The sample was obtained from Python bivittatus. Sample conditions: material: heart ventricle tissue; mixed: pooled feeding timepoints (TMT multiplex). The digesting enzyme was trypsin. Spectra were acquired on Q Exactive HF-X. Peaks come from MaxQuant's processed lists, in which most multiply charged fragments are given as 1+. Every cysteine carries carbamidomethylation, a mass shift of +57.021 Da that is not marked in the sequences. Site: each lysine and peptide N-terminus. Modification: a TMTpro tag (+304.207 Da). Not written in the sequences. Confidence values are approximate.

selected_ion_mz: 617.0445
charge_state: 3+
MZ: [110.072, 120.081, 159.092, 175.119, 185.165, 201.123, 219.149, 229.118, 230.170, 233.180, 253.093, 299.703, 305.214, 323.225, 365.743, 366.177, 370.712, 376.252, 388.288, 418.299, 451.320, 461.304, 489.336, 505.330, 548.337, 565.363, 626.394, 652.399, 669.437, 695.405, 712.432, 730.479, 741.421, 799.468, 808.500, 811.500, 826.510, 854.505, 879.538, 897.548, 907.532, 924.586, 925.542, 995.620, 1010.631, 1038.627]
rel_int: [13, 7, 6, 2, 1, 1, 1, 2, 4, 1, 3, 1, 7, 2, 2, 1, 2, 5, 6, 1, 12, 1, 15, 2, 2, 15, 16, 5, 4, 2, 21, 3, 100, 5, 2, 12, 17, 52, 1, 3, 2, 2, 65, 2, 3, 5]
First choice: AIHDLAIVFNK (confidence 0.99)
Mods: only the fixed ones; Elemental formula: C74[13C]14H143N17[15N]4O21; Precursor error: -0.1 ppm; Intensity explained: 88%; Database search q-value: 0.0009; Protein: Tensin-1 isoform X1 (TNS1, A0A9F5IFA6); Protein positions: 379-389; Protein's organism: Python bivittatus; Precursor neutral mass: 1848.112 Da; Cleavage: one end was not made by the enzyme; Stretches of unproven order: none
Annotated peaks:
mz,ion
741.421,b4
925.542,b6
854.505,b5
712.432,y3
826.510,a5
626.394,b3
489.336,b2
565.363,y2
110.072,immonium H
451.320,y1
811.500,y4
305.214,whole tag
120.081,immonium F
376.252,b1
1038.627,b7
1010.631,a7
253.093,int. HD
897.548,a6
924.586,y5
548.337,y2-NH3
995.620,y6
907.532,b6-H2O
695.405,y3-NH3
229.118,int. DL
366.177,int. IHD
201.123,int. DL-CO